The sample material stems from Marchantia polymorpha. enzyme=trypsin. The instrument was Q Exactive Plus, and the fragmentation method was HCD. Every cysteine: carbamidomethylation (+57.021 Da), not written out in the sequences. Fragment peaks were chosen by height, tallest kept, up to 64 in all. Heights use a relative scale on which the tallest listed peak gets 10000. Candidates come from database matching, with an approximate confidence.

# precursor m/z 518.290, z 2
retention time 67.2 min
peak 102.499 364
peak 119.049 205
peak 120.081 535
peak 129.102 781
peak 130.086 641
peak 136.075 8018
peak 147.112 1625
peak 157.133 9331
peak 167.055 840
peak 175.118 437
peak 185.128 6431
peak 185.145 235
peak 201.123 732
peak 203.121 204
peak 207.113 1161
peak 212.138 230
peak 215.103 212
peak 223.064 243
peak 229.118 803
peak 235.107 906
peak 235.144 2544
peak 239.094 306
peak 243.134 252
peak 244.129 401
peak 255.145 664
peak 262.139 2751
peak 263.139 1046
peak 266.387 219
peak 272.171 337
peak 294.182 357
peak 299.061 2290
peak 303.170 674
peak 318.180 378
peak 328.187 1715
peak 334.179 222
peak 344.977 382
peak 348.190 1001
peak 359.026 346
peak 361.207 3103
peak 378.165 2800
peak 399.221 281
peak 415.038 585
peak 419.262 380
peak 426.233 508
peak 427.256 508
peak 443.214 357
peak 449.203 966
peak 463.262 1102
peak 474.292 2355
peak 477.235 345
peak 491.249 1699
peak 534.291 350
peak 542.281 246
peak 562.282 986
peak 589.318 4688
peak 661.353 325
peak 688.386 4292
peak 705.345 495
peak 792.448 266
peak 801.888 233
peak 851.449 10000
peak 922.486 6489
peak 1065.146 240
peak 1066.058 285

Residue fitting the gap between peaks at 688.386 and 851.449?
The gap amounts to 163.063; the matching residue is tyrosine (Y) at residue mass 163.063.

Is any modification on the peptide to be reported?
None.

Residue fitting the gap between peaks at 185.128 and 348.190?
For a gap of 163.062, the match is tyrosine (Y), with residue mass 163.063.

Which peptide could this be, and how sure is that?
#1 IAYVDIVDK: 0.99

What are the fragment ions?
147.112 [y1], 262.139 [y2], 361.207 [y3], 474.292 [y4], 589.318 [y5], 688.386 [y6], 851.449 [y7], 426.233 [y7(2+)], 922.486 [y8], 185.128 [b2], 348.190 [b3], 562.282 [b5], 129.102 [y1-H2O], 130.086 [y1-NH3], 244.129 [y2-H2O], 157.133 [a2], 534.291 [a5], 201.123 [int(DI-CO)], 207.113 [int(AY-CO)], 215.103 [int(VD)], 229.118 [int(DI)], 235.107 [int(AY)], 235.144 [int(YV-CO)], 263.139 [int(YV)], 328.187 [int(VDI)], 378.165 [int(YVD)], 427.256 [int(VDIV)], 443.214 [int(DIVD)], 449.203 [int(AYVD)], 491.249 [int(YVDI)], 136.075 [imm Y]

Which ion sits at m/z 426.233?
m/z 426.233, ion y7(2+), the last 7 residues (YVDIVDK), charge 2+.

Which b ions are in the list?
b2, b3 and b5.

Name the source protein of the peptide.
1,3-beta-glucan synthase (Mp_4g17120, A0AAF6BAR3), residues 1252 to 1260 (other genes whose proteins hold it: 1).